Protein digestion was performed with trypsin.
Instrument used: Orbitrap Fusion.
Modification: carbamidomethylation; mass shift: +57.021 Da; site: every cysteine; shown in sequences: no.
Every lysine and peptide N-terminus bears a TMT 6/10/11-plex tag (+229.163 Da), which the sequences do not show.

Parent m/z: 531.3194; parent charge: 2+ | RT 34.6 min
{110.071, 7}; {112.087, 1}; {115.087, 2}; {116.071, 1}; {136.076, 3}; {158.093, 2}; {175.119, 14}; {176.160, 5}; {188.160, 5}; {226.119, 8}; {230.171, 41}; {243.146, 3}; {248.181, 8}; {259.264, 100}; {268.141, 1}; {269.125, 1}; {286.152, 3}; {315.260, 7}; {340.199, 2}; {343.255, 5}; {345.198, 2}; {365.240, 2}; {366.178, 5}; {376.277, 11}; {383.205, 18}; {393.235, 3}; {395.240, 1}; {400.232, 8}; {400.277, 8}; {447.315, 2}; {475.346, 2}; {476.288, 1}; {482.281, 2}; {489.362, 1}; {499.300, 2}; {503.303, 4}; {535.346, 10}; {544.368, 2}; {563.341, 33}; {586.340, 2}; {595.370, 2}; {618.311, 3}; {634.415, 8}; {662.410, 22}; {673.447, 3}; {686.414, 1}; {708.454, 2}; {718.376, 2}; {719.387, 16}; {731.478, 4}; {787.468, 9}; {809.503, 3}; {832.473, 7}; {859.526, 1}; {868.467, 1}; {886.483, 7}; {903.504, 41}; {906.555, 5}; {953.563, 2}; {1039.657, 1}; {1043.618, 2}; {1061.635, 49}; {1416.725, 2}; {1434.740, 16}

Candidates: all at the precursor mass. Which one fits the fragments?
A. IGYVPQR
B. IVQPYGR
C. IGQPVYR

Answer: A
Matching the b and y ions to the spectrum gives 8 for A, 3 for B and 4 for C.

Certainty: 0.98
Ion assignments:
- Imm-R-NH3, 112.087
- Imm-Y, 136.076
- y1-NH3+, 158.093
- y1+, 175.119
- tag ion, 230.171
- y2-NH3+, 286.152
- a1+, 315.260
- b1+, 343.255
- y3-NH3+, 383.205
- y3+, 400.232
- b2+, 400.277
- y4+, 499.300
- a3+, 535.346
- b3+, 563.341
- a4+, 634.415
- b4+, 662.410
- y6+, 719.387
- p+, 1061.635